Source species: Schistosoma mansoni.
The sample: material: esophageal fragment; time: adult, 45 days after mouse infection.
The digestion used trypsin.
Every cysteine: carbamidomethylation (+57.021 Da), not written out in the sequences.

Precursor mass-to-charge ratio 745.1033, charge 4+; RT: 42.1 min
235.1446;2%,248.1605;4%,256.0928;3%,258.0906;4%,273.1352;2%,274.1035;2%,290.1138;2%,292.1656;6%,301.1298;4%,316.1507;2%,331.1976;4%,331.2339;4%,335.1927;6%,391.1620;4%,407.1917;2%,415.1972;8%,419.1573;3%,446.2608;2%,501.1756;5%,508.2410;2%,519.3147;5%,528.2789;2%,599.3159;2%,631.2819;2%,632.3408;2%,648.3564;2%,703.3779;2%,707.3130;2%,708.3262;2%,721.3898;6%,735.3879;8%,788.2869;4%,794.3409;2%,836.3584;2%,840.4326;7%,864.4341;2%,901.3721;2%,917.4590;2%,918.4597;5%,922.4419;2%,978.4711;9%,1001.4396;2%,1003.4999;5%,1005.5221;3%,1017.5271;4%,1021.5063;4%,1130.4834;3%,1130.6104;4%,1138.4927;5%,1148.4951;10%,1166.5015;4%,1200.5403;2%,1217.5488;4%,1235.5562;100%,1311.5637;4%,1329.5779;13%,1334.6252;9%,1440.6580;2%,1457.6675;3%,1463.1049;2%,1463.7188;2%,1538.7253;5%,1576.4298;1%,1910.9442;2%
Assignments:
  248.1605 y2+
  256.0928 int EGS-H2O
  258.0906 int PC
  273.1352 int YH-CO
  274.1035 int EGS
  292.1656 int YK
  301.1298 int YH
  316.1507 b3+
  335.1927 y3+
  407.1917 int GSYV
  501.1756 int PCNE
  519.3147 y5+
  648.3564 y6+
  735.3879 y7+
  864.4341 y8+
  978.4711 y9+
  1148.4951 b11-H2O+
  1166.5015 b11+
  1217.5488 y11-H2O+
  1235.5562 y11+
  1334.6252 y12+
Candidates:
1) SVEGSYVYHSGSVYKVPCNESEALSTK [probable]
Theoretical neutral mass: 2976.3811 Da; Precursor mass error: +1.0 ppm; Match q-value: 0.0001; Organism: Schistosoma mansoni